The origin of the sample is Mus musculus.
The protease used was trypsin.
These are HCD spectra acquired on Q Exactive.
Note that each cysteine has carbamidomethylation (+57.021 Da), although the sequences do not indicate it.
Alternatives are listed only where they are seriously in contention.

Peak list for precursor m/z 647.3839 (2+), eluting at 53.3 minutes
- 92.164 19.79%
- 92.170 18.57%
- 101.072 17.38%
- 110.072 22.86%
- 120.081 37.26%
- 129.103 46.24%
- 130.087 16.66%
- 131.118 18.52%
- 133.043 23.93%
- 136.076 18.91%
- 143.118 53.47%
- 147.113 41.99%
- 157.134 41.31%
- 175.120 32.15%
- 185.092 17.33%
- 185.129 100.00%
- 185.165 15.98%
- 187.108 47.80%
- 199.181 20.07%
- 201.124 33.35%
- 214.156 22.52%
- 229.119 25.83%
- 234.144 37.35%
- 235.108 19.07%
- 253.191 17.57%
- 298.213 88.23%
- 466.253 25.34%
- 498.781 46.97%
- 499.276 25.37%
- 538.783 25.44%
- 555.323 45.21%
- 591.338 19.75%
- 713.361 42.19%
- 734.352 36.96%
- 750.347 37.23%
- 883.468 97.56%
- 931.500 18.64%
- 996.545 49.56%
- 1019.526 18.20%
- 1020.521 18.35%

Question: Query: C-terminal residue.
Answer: Residue: lysine (K).

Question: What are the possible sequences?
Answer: LAILGIHNEVSK
Probability correct: 99%

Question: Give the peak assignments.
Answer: 185.129 -> b2; 883.468 -> y8; 298.213 -> b3; 996.545 -> y9; 187.108 -> internal-VS; 498.781 -> y9++; 129.103 -> y1-H2O; 555.323 -> y10++; 713.361 -> y6; 147.113 -> y1; 157.134 -> a2; 234.144 -> y2; 201.124 -> internal-EV-CO; 229.119 -> internal-EV; 110.072 -> Imm-H; 130.087 -> y1-NH3

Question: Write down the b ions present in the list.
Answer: b2 and b3.